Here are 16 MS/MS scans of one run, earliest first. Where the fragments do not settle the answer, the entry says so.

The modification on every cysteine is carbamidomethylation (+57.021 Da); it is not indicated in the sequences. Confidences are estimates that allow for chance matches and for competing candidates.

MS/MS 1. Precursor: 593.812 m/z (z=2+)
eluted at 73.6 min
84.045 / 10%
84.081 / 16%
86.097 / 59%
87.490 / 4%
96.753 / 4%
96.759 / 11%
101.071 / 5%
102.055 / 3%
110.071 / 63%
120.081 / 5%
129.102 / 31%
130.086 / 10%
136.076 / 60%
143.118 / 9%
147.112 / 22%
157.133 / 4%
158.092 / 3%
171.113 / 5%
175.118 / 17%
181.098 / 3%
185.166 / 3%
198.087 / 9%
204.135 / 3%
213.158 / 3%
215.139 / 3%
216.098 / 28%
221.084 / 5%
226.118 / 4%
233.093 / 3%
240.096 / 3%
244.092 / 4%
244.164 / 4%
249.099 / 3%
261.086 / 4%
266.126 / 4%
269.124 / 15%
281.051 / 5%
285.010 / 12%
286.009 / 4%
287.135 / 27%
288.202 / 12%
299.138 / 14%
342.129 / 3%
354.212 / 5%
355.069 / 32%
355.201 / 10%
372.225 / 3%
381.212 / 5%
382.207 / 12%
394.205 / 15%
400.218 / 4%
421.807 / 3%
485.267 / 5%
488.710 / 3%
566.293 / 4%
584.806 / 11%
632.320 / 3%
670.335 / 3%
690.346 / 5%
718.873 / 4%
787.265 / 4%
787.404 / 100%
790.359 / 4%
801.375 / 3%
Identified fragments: 175.118 [y1 +R], 690.346 [y6], 787.404 [y7 +P], 394.205 [y7(2+)], 216.098 [b2 +QS], 287.135 [b3 +A], 400.218 [b4 +I], 158.092 [y1-17], 198.087 [b2-18], 269.124 [b3-18], 382.207 [b4-18], 566.293 [b6-18], 101.071 [a1], 372.225 [a4], 584.806 [precursor-18(2+)], 84.045 [immonium Q-17], 86.097 [immonium L/I]
Assignment: QSAIPSSNLNR (prob. 0.75)

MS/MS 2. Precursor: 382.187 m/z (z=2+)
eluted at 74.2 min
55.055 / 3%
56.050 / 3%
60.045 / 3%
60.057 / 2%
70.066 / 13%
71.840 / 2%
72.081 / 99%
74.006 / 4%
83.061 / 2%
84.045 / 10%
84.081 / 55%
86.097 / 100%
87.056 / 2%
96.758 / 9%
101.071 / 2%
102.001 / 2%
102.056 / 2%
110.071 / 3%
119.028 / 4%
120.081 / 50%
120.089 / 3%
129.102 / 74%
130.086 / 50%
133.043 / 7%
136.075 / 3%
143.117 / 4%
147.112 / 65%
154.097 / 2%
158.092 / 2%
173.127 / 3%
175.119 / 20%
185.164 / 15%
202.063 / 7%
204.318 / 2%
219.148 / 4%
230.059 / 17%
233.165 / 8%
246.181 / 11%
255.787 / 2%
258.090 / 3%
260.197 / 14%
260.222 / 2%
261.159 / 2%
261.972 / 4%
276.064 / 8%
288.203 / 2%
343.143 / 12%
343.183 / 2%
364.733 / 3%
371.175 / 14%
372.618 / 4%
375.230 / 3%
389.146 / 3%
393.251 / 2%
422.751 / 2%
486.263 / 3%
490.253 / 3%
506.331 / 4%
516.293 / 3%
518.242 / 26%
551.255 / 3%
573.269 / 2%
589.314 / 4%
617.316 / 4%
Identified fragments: no ion series assigned
Assignment: unassigned

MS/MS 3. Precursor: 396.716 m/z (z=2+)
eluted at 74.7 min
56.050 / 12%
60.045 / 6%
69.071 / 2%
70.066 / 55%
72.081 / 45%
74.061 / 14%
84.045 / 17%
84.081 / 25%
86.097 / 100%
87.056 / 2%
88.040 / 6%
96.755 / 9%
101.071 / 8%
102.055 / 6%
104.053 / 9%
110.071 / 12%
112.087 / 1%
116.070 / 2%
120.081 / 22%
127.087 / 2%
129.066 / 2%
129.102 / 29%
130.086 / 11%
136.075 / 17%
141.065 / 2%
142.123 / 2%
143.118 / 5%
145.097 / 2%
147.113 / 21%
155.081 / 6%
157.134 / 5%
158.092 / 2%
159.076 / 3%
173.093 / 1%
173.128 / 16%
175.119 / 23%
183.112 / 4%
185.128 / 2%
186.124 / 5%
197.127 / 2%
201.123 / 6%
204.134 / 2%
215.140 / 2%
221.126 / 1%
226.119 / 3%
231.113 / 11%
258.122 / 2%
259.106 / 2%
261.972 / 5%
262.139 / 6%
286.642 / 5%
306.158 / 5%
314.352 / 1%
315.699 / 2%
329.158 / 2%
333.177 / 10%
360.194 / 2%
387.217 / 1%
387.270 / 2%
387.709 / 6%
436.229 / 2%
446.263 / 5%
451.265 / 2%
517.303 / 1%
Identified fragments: 147.113 [y1 +K], 262.139 [y2 +D], 333.177 [y3 +A], 446.263 [y4 +I], 517.303 [y5 +A], 129.102 [y1-18], 130.086 [y1-17], 258.122 [b2-18], 259.106 [b2-17], 329.158 [b3-18], 101.071 [a1], 387.709 [precursor-18(2+)], 84.045 [immonium Q-17], 84.081 [immonium K-17], 86.097 [immonium L/I], 88.040 [immonium D], 120.081 [immonium F]
Assignment: QFAIADK (prob. 0.90)
Mods: none; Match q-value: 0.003

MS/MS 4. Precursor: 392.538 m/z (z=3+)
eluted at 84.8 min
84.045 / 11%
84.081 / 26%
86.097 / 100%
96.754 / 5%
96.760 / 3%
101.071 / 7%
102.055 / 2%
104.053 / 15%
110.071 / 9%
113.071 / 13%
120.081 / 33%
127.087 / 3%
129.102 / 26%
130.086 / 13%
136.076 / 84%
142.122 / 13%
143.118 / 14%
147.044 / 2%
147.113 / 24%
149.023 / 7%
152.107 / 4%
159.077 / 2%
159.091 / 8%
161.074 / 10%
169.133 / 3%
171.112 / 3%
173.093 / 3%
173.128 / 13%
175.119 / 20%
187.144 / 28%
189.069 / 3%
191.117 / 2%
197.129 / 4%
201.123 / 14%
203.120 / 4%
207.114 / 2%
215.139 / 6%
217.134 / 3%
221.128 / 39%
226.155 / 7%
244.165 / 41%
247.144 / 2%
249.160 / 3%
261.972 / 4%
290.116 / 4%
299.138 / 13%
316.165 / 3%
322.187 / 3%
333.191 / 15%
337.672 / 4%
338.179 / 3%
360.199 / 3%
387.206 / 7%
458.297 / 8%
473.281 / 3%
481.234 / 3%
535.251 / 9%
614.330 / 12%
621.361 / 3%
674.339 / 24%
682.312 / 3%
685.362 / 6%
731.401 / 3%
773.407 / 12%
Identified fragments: no ion series assigned
Assignment: no confident match

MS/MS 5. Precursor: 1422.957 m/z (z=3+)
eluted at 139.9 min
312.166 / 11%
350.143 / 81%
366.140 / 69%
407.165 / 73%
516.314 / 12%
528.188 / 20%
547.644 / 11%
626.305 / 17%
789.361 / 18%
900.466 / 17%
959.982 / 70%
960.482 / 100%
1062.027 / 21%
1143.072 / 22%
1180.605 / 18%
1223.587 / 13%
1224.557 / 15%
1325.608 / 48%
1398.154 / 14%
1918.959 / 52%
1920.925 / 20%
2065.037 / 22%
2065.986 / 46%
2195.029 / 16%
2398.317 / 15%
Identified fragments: no ion series assigned
Assignment: no reliable match

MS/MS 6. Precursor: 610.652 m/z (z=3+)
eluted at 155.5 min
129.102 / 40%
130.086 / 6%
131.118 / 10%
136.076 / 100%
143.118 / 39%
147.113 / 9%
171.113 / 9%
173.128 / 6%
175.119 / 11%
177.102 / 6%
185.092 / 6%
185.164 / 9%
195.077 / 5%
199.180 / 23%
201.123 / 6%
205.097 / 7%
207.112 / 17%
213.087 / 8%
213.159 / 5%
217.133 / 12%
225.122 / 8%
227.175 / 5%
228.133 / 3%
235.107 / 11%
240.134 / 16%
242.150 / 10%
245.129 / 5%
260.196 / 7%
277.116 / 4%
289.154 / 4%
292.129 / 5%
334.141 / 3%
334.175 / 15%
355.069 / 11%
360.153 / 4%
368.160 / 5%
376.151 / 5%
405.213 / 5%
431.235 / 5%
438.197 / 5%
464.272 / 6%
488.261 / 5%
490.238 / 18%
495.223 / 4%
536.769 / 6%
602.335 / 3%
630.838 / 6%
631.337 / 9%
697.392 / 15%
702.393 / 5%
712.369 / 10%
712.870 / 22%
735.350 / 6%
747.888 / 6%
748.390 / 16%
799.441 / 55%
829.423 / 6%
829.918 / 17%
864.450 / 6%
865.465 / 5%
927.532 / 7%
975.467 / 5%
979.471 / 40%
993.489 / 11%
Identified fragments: no ion series assigned
Assignment: unidentified
Seems to contain ions of: GIYAYGFEKPSAIQQR (3+, m/z 609.98): 171.113 [b2], 175.119 [y1], 334.175 [b3], 405.213 [b4], 431.235 [y3], 702.393 [y6], 799.441 [y7], 927.532 [y8]

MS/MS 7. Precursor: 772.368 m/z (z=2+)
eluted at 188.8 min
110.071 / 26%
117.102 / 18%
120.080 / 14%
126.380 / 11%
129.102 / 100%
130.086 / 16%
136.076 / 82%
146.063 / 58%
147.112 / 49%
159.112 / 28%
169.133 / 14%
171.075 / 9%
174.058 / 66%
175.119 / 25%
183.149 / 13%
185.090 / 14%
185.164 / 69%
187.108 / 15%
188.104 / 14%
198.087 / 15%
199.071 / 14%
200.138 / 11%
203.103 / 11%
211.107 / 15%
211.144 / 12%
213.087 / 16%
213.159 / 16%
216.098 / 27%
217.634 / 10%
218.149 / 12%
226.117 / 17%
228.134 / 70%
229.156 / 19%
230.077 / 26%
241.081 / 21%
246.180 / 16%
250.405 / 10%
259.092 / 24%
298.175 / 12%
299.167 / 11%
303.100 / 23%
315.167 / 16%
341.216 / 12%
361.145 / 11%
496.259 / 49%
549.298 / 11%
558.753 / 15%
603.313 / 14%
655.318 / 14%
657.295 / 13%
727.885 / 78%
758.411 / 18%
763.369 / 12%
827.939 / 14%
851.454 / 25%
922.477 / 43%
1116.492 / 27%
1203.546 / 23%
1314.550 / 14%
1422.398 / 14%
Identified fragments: no ion series assigned
Assignment: not identified

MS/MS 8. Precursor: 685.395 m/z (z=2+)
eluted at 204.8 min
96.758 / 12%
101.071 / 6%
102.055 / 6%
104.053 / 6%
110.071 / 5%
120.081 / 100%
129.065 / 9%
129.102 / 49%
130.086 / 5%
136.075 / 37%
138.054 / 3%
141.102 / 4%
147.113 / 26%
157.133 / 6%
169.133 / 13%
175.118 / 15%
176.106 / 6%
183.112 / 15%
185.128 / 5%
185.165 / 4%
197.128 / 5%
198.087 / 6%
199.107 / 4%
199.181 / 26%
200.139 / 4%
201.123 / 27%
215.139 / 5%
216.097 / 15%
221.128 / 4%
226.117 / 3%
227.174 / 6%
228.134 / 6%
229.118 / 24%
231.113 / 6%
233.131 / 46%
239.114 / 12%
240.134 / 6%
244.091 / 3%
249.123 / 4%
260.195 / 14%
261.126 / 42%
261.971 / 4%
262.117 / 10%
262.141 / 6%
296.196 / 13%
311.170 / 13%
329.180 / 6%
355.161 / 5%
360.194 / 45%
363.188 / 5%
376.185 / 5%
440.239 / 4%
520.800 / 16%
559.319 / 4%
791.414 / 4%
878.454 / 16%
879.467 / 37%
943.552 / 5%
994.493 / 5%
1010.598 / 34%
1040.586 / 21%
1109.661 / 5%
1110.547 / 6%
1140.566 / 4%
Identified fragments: 147.113 [y1 +K], 260.195 [y2 +I], 943.552 [y9], 1040.586 [y10 +P], 520.800 [y10(2+)], 216.097 [b2 +QS], 329.180 [b3 +L], 129.102 [y1-18], 130.086 [y1-17], 198.087 [b2-18], 311.170 [b3-18], 101.071 [a1]
Assignment: QSLPPGLTVTDIK selected as M+1 (prob. 0.25)

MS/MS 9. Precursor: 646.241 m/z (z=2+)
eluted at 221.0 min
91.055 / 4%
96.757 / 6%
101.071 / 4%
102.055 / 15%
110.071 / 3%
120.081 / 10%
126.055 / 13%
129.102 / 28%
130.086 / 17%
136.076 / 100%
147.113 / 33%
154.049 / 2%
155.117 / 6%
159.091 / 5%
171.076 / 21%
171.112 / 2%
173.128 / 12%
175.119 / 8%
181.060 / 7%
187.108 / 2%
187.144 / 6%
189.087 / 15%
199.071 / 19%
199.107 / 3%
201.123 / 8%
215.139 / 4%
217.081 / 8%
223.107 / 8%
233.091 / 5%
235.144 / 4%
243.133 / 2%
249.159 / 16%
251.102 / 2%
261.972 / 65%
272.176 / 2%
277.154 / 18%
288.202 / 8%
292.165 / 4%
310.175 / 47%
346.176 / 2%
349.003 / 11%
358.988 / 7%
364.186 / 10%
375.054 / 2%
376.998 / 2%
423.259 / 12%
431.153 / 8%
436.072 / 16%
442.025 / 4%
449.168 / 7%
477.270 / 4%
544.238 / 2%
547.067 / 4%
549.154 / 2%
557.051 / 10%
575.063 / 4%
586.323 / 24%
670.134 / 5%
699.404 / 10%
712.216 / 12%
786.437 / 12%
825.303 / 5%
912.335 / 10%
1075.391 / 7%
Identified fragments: no ion series assigned
Assignment: no reliable match

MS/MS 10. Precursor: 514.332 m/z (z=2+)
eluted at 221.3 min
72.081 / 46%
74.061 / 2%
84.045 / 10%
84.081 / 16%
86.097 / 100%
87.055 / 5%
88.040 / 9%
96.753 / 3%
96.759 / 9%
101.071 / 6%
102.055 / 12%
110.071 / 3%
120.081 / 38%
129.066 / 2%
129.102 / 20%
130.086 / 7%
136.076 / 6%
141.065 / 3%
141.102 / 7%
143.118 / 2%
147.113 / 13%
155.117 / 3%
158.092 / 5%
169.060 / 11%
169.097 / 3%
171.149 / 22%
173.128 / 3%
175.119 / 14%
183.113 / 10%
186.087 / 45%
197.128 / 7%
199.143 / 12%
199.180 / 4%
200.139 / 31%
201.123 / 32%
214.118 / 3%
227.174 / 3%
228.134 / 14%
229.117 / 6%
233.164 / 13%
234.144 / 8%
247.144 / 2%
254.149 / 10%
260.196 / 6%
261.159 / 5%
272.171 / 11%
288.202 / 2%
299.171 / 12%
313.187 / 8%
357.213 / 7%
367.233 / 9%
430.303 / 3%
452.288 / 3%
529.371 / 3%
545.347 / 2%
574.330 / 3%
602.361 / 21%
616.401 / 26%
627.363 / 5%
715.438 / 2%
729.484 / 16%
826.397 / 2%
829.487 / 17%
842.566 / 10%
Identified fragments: 147.113 [y1 +K], 260.196 [y2 +I], 430.303 [y4 +GL], 529.371 [y5 +V], 616.401 [y6 +S], 729.484 [y7 +L], 842.566 [y8 +L], 186.087 [b2 +AN], 299.171 [b3 +L], 129.102 [y1-18], 130.086 [y1-17], 169.060 [b2-17], 158.092 [a2], 173.128 [internal-LS-28], 183.113 [internal-LS-18], 199.180 [internal-LL-28], 200.139 [internal-NL-28], 201.123 [internal-LS], 227.174 [internal-LL], 228.134 [internal-NL], 357.213 [internal-LSVG], 72.081 [immonium V], 84.081 [immonium K-17], 86.097 [immonium L/I], 87.055 [immonium N]
Assignment: ANLLSVGLIK (prob. 0.90)
Mods: none; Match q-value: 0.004

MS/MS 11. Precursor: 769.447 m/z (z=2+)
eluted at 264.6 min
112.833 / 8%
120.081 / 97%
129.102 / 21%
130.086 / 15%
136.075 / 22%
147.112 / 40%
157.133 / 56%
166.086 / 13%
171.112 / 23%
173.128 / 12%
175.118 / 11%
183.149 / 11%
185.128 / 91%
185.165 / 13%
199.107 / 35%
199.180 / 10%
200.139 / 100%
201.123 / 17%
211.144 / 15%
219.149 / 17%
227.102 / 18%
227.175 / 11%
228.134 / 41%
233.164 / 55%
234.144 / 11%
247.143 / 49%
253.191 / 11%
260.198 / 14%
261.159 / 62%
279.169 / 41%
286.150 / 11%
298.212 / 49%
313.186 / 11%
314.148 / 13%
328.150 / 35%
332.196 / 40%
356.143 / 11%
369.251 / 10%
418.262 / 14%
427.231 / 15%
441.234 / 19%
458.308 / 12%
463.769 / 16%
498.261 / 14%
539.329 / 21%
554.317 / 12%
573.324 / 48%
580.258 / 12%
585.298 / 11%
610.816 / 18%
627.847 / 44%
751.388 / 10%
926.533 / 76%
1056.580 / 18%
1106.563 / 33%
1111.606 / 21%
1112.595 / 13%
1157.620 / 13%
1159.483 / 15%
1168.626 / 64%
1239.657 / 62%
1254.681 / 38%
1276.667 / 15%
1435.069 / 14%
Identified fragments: 147.112 [y1 +K], 260.198 [y2 +I], 573.324 [y5 +PSE], 1056.580 [y9], 1157.620 [y10 +T], 1254.681 [y11 +P], 627.847 [y11(2+)], 171.112 [b2 +LG], 129.102 [y1-18], 130.086 [y1-17]
Assignment: LGIPTEILQPSEIK (prob. 0.90)
Mods: none; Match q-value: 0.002

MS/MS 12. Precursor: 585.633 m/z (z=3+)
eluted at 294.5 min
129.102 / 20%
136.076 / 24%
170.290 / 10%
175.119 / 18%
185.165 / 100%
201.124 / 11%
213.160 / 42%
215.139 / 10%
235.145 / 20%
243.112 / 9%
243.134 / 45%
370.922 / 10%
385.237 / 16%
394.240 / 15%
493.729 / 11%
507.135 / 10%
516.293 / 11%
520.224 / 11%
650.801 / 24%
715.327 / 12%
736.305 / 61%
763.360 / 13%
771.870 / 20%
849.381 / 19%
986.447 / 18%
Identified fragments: no ion series assigned
Assignment: no reliable match

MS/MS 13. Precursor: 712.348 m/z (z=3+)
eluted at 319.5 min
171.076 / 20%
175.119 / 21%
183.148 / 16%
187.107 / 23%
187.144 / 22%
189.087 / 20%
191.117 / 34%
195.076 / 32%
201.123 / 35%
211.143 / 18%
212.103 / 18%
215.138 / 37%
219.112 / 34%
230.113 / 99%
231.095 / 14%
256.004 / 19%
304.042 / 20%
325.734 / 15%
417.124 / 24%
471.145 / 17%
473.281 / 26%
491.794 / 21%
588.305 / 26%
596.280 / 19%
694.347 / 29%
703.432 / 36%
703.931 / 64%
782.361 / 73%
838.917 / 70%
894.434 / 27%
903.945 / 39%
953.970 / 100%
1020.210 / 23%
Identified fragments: no ion series assigned
Assignment: none found

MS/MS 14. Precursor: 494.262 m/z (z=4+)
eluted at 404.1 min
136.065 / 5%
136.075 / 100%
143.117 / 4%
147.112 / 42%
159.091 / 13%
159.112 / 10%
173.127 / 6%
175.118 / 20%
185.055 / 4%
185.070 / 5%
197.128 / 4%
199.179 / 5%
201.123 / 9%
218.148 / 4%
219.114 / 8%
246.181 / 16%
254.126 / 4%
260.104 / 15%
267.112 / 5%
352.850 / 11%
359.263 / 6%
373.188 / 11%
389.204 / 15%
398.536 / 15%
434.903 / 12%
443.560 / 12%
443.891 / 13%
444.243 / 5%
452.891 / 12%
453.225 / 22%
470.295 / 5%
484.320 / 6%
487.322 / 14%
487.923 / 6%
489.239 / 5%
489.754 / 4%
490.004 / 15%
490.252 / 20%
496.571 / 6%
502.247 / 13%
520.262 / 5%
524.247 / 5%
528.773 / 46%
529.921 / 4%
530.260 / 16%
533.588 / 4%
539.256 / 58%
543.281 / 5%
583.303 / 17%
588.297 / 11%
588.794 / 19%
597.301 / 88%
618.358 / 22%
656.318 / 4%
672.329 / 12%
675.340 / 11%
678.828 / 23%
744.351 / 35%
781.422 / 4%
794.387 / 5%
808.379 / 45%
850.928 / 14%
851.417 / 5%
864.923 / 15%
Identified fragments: no ion series assigned
Assignment: unidentified

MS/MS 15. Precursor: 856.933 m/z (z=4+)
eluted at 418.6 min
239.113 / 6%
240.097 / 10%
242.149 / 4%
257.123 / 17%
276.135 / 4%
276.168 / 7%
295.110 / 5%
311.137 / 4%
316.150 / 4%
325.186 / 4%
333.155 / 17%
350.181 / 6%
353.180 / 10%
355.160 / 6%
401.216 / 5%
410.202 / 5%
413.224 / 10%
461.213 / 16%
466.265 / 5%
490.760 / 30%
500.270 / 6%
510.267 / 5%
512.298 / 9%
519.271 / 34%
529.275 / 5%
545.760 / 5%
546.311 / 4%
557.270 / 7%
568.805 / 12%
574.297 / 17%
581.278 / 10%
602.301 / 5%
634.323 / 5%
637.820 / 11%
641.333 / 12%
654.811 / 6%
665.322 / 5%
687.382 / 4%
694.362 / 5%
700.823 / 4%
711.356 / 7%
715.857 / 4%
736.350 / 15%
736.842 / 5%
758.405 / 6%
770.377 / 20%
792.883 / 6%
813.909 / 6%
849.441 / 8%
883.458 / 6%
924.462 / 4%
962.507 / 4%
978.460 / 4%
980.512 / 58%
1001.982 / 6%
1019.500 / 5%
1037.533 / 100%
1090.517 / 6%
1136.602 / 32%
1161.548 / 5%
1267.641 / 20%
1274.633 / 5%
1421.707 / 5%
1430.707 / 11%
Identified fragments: no ion series assigned
Assignment: not identified

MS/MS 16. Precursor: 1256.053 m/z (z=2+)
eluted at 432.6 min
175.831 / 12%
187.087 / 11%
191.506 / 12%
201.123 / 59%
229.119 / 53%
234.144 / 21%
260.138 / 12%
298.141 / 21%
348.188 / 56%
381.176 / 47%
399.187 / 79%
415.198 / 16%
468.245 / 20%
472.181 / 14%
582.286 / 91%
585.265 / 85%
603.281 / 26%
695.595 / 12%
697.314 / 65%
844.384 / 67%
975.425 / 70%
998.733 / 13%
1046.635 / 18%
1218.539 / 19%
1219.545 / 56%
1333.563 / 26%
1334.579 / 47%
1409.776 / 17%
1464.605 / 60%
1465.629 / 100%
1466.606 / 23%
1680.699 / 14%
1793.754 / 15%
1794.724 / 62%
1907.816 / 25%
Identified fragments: no ion series assigned
Assignment: none found

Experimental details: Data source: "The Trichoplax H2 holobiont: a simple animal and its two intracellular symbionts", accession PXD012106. The sample comes from Trichoplax sp. H2. Recorded for this sample: material: whole animals. Digestion: trypsin. MS/MS on Q Exactive, fragmentation by HCD.